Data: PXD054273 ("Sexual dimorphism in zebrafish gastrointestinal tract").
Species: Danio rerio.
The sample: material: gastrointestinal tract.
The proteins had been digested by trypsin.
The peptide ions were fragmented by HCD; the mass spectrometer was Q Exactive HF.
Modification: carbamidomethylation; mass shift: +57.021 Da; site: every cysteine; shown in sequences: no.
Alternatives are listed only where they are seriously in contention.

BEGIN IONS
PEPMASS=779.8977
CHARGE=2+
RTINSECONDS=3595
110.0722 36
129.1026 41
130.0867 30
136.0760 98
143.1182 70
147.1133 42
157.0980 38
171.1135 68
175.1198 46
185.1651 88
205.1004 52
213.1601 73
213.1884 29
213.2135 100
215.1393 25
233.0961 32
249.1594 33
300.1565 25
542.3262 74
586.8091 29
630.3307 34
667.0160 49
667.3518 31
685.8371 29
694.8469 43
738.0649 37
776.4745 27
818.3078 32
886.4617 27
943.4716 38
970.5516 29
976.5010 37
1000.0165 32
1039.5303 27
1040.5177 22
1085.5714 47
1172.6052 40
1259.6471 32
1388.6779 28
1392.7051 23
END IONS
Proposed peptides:
- AVESSN(deam)GHLDLFLR (confident, 99%)
Calculated mass: 1557.7787 Da
Intensity explained: 34%
Bonds covered: 7 of 13
Residues the ladder does not order: A1-V2, G7-H8, L9-L13
Matched peaks:
mz,ion
143.1182,a2+
171.1135,b2+
1085.5714,y9+
175.1198,y1+
694.8469,y12++
1172.6052,y10+
110.0722,immonium H
630.3307,y11++
1259.6471,y11+
685.8371,y12-H2O++
970.5516,y8+
586.8091,y10++
1388.6779,y12+
776.4745,y6+
300.1565,b3+